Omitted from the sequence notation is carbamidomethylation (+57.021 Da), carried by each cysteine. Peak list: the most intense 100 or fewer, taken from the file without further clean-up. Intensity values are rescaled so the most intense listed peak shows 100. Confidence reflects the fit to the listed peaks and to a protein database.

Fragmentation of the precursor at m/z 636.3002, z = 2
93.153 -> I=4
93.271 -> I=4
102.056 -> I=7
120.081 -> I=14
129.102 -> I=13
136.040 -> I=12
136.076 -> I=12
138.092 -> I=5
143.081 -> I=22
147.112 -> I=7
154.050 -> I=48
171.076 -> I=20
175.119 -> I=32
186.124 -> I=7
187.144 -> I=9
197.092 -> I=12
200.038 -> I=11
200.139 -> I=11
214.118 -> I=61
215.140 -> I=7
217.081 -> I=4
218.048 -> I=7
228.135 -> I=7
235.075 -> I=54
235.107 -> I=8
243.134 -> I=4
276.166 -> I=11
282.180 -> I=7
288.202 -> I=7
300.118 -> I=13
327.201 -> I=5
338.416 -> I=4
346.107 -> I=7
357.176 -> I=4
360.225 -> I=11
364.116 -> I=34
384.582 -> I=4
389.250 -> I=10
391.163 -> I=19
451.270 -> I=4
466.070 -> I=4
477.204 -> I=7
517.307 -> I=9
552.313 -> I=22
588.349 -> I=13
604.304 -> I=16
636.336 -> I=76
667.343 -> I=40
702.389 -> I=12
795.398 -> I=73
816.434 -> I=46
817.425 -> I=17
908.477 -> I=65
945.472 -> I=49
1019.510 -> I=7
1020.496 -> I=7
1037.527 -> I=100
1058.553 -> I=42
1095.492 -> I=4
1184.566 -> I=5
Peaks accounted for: y1 +R = 175.119; y2 +L = 288.202; y3 +Y = 451.270; y4 +T = 552.313; y5 +D = 667.343; y6 +Q = 795.398; y7 +L = 908.477; y8 +E = 1037.527; y9 +M[Oxidation] = 1184.566; b2 +SM[Oxidation] = 235.075; b3 +E = 364.116; b4 +L = 477.204; y8-H2O = 1019.510; y8-NH3 = 1020.496; b2-CH4SO = 171.076; b3-CH4SO = 300.118; b3-H2O = 346.107; p-CH4SO^2 = 604.304; int. EL-CO = 215.140; int. DT = 217.081; int. EL = 243.134; int. LQD = 357.176; immonium E = 102.056; immonium Y = 136.076
Plausible peptides:
  SM[Oxidation]ELQDTYLR, probability 99%
Chemical formula: C53H86N14O20S | Precursor mass error: -0.4 ppm | Precursor neutral mass: 1270.586 Da | Order not shown by the fragments: none

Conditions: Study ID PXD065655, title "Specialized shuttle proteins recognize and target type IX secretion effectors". Material from Flavobacterium johnsoniae was analysed. Conditions of this sample: strain: CJ1827 (streptomycin-resistant derivative of ATCC 17061); material: cell lysate; medium: Casitone Yeast Extract (CYE); extract: anti-GFP co-immunoprecipitation after DSSO cross-linking. Protease: trypsin. Spectra were acquired on Q Exactive Plus. Multiply charged fragments may be listed at their singly charged m/z, since the data were charge-deconvoluted.